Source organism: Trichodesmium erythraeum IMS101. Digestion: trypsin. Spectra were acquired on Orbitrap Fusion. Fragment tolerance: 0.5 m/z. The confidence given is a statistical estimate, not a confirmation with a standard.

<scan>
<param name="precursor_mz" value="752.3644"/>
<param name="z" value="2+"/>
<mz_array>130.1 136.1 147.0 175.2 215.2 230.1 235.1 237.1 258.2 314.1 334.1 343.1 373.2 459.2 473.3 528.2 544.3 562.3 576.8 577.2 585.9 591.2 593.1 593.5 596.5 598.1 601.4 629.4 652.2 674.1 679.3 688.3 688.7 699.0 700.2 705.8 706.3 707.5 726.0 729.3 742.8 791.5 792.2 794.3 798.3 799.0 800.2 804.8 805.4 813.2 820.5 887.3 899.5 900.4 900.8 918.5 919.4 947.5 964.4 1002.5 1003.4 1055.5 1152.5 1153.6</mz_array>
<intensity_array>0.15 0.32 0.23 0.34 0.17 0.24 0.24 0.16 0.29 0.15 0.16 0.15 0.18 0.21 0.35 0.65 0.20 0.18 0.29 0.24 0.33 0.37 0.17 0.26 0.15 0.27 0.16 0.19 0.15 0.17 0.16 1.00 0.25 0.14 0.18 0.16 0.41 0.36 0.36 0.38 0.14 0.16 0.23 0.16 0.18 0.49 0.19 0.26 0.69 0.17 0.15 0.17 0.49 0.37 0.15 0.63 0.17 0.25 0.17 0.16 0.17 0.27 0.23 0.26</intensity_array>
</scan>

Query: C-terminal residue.
Residue: arginine (R).

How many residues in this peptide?
It has 12 residues.

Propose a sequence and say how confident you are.
* YTSPHLVDWTER: 0.99

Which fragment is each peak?
y6 805.4 | y8²⁺ 528.2 | y7 918.5 | y5 706.3 | y4 591.2 | y1 175.2 | y9²⁺ 576.8 | y8 1055.5 | y9 1152.5 | b7 798.3 | y7+i 919.4 | b3-H2O 334.1 | a2 237.1

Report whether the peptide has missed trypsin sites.
There are none.

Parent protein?
tetrahydrofolate synthase (Tery_1603, Q115E2), residues 69 to 80.

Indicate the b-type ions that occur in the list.
b7.

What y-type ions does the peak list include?
y1, y4, y5, y6, y7, y8 and y9.